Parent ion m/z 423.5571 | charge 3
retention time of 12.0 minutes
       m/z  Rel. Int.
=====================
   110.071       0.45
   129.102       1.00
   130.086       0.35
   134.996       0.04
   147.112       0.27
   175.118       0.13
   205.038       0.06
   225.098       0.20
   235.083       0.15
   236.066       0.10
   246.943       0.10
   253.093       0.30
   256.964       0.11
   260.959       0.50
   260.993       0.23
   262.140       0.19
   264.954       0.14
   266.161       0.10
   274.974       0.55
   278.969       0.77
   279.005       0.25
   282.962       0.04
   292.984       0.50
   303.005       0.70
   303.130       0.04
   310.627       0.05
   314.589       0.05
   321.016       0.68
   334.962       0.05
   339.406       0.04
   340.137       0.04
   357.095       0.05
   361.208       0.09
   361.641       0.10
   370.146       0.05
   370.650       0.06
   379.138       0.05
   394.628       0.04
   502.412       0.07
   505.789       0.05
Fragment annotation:
147.112 → y1
262.140 → y2
361.208 → y3
253.093 → b2
129.102 → y1-H2O
130.086 → y1-NH3
235.083 → b2-H2O
225.098 → a2
303.130 → internal-SNT
110.071 → immonium H
Plausible peptides:
1. DHKPSNTKVDK - 80%

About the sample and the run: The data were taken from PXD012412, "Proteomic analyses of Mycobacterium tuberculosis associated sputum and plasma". Organisms in this study: Mycobacterium tuberculosis and Homo sapiens. Conditions of this sample: extract: FASP tryptic digest. Enzyme used for proteolysis: trypsin. Tandem mass spectra were obtained on Q Exactive by means of HCD fragmentation.